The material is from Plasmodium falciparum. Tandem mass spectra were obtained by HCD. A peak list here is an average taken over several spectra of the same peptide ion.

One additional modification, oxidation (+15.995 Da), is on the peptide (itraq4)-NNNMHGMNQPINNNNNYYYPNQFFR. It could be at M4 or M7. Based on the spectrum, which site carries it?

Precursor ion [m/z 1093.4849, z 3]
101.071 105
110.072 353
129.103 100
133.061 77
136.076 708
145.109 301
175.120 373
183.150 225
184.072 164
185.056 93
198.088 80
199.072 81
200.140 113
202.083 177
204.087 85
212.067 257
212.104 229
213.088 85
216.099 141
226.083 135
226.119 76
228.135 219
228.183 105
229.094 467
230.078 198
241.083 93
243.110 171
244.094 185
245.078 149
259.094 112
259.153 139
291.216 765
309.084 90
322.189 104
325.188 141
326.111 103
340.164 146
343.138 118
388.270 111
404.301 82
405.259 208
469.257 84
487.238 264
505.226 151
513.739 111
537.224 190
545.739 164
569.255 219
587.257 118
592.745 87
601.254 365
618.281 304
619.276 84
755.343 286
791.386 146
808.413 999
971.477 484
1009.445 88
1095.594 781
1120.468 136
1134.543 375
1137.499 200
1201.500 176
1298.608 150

The modified site is M7, giving (itraq4)-NNNMHGM(ox)NQPINNNNNYYYPNQFFR. The site that agrees with b4 at 618.281 and b5 at 755.343 is M7 and not M4.

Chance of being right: 0.99
Fragment annotation: 101.071 = Imm-Q | 110.072 = Imm-H | 136.076 = Imm-Y | 145.109 = whole tag | 175.120 = y1 | 259.153 = b1 | 322.189 = y2 | 325.188 = int PIN | 340.164 = int NQP | 343.138 = int NNN | 469.257 = y3 | 487.238 = b3 | 537.224 = b8^2+ | 587.257 = int YYYP | 592.745 = b9-17^2+ | 601.254 = b9^2+ | 618.281 = b4 | 619.276 = b4 isotope | 755.343 = b5 | 791.386 = y6-17 | 808.413 = y6 | 971.477 = y7 | 1009.445 = b8-64 | 1134.543 = y8 | 1137.499 = b9-64 | 1201.500 = b9